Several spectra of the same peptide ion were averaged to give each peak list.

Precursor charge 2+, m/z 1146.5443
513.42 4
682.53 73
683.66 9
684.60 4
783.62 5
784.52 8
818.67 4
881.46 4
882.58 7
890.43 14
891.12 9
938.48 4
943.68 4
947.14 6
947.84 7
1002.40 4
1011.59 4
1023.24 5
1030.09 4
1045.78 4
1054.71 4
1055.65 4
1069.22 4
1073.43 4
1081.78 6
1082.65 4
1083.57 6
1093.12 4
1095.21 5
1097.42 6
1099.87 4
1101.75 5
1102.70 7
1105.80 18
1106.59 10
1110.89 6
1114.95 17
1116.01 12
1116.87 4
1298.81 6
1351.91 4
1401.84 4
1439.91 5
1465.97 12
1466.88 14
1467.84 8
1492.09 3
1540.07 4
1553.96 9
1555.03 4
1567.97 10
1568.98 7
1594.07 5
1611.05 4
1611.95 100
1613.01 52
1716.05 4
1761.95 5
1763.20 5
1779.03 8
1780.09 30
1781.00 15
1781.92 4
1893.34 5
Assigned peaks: y6 (783.62), y7 +V (882.58), y9 +GN[+0.9840] (1054.71), y11 +ED (1298.81), y13 +PA (1466.88), y14 +S (1553.96), y16 +PE (1780.09), y16++ (890.43), y17++ +L (947.14), b5 (513.42), y12-H2O (1351.91), y16-H2O (1761.95), b11-H2O (1105.80), b15-H2O (1492.09), y13 isotope (1467.84), y14 isotope (1555.03), y16 isotope (1781.00)
Candidate peptides:
* SAIQLPESPAEDGN[+0.9840]VGQM[+15.9949]LYR (0.80)
* SAIQLPESPAEDGNVGQ[+0.9840]M[+15.9949]LYR (0.10)
The site of the modification is ambiguous.

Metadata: The sample was sourced from Arabidopsis thaliana. Fragmentation was done with CID. Low-resolution MS/MS; allow 0.5 m/z on fragment masses.